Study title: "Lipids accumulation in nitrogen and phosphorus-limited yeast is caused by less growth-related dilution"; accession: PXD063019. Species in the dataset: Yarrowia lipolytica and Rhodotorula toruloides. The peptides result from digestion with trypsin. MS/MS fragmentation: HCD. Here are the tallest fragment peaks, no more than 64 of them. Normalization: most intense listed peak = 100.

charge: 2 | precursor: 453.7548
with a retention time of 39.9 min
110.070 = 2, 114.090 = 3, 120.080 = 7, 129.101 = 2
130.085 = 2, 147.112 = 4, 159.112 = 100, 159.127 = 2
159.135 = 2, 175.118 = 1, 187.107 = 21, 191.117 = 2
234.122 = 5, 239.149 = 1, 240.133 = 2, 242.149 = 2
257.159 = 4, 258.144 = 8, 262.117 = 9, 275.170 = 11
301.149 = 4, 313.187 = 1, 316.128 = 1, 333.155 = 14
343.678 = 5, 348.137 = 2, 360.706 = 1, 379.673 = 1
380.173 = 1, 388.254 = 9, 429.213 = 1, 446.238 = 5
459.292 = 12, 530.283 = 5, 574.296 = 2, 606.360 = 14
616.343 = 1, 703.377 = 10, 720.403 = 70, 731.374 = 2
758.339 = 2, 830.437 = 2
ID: SVNFAIQK
Confidence: confident
PTMs: none
Calculated monoisotopic mass: 905.4971 Da
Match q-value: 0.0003
Neutral mass: 905.495 Da
Order taken from the database: S1-V2
Peak identities: 147.11: y1 +K; 275.17: y2 +Q; 388.25: y3 +I; 459.29: y4 +A; 606.36: y5 +F; 720.40: y6 +N; 360.71: y6^2; 187.11: b2 +SV; 301.15: b3 +N; 129.10: y1-18; 130.09: y1-17; 257.16: y2-18; 258.14: y2-17; 703.38: y6-17; 159.11: a2; 234.12: int. NF-28; 242.15: int. IQ; 262.12: int. NF; 313.19: int. AIQ; 333.16: int. NFA; 446.24: int. NFAI; 120.08: immonium F